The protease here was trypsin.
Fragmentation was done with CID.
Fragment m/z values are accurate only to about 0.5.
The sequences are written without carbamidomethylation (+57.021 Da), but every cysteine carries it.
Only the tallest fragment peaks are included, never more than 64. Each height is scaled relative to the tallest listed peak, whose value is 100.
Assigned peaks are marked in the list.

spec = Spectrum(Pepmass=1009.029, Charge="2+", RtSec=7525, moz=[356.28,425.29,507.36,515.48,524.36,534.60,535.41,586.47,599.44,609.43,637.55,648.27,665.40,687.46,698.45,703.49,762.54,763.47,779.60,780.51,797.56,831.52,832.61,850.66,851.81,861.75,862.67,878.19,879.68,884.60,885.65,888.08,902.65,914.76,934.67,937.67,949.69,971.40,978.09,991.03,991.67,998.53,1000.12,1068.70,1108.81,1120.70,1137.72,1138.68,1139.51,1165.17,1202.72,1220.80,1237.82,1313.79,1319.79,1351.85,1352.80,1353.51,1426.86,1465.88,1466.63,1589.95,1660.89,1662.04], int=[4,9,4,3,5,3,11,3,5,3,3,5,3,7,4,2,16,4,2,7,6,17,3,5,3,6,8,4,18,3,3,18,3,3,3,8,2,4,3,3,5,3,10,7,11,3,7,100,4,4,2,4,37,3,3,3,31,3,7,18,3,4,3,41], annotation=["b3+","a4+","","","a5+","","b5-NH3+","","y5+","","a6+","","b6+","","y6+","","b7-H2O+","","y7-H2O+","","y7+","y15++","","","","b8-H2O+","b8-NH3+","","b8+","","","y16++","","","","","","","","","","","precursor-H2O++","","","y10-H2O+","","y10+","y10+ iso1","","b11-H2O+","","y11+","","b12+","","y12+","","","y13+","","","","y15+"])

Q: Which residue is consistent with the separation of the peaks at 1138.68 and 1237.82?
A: The spacing of 99.14 matches valine (V), whose residue mass is 99.07.

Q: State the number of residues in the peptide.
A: Its length is 18 residues.

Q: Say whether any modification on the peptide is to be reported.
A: Yes. Present: a heavy SILAC label on R18.

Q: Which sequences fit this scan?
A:
- QNLPVLDVPEDVVEEGVR[Label:13C(6)15N(4)] (99%)